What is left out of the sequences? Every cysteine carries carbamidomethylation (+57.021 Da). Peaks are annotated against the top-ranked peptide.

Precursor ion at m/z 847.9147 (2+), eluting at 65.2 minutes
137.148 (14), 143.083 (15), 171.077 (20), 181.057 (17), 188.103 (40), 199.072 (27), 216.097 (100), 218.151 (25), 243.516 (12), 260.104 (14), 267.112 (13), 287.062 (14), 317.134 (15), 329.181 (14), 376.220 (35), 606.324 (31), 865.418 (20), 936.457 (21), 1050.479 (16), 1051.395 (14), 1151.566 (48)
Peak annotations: 188.103 a2, 199.072 b2-NH3, 216.097 b2, 218.151 y2, 260.104 internal MQ, 329.181 internal SQI, 376.220 y4, 606.324 y6, 865.418 y8, 936.457 y9, 1151.566 y11
Top hit: NTSQITNAMQMVSAAK 0.90
Modified residues: none
Precursor mass error: +1.2 ppm
Matched intensity: 71%
Bond coverage: 7 of 15
Organism: Streptococcus pneumoniae
Stretches of unproven order: N1-T2, S3-I5, T6-N7, M9-Q10, M11-V12, S13-A14, A15-K16

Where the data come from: This one is from Streptococcus pneumoniae TIGR4. Digestion protease: trypsin. The measurements were made on Q Exactive HF.